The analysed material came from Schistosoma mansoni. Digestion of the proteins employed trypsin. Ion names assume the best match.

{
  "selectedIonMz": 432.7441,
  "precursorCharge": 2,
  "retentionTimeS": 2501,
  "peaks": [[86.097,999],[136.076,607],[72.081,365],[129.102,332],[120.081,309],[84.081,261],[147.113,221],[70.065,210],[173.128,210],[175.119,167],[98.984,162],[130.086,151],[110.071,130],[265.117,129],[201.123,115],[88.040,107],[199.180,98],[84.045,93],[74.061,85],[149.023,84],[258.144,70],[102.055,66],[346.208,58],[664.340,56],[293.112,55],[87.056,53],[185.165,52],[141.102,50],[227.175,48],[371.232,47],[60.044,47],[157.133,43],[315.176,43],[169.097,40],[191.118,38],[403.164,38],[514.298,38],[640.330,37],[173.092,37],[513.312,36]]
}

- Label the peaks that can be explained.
  147.113 = y1 | 346.208 = y3 | 293.112 = b2 | 129.102 = y1-H2O | 130.086 = y1-NH3 | 258.144 = y2-NH3 | 265.117 = a2 | 84.045 = Imm-E-H2O | 84.081 = Imm-K-NH3 | 86.097 = Imm-L/I | 102.055 = Imm-E | 136.076 = Imm-Y

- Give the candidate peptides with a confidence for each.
  YELLAQK
Conf.: very likely
Other candidates: none

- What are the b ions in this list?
  b2.

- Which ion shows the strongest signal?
  The ion observed at m/z 86.097 is Imm-L/I. It represents the immonium ion of leucine or isoleucine.

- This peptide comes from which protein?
  Putative high mobility group B2 protein (hmgb2, Q1JPR1), residues 147 to 153.

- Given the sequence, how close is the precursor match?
  Calc. m/z 432.7449, error -1.9 ppm.